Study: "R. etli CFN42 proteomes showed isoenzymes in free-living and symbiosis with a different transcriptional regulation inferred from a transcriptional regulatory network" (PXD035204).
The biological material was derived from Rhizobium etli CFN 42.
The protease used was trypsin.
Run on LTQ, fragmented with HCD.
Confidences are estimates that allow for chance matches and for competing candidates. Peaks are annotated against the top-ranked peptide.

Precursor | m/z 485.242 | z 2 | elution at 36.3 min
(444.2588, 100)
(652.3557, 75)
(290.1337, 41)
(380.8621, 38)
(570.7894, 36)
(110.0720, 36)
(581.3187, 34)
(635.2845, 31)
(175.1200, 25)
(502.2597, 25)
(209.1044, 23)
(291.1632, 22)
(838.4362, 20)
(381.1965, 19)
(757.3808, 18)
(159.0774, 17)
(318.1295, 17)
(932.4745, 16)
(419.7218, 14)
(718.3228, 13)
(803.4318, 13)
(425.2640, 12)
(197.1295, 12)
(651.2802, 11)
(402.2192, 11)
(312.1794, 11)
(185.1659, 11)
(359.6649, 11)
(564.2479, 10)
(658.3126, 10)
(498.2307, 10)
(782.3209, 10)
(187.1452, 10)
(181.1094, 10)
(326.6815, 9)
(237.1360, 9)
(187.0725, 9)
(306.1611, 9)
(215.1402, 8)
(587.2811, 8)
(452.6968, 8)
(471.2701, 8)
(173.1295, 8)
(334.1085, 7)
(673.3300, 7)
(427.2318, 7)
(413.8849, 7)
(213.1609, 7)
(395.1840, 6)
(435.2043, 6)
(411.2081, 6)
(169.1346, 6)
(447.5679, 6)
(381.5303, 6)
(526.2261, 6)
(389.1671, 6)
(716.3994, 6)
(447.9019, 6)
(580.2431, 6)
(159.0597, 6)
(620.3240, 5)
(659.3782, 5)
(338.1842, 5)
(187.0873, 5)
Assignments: 175.12 y1, 444.26 y4, 581.32 y5, 291.16 y5^2+, 652.36 y6, 326.68 y6^2+, 838.44 y7, 419.72 y7^2+, 318.13 b2, 389.17 b3, 526.23 b4, 427.23 y4-17, 411.21 y7-17^2+, 290.13 a2, 498.23 a4, 181.11 int(AH-28), 209.10 int(AH), 395.18 int(WAH), 110.07 immonium H
Rank 1: MWAHPATR
Conf.: very strong, 99%
Other contenders: none
Modifications: none
Formula: C43H64N14O10S
Calculated mass: 968.4651 Da
Organism: Rhizobium etli
Probable second peptide in the scan: DAM[+15.9949]AEEMR (2+), giving 187.07 b2, 306.16 y2, 334.11 b3, 435.20 y3, 564.25 y4, 635.28 y5, 782.32 y6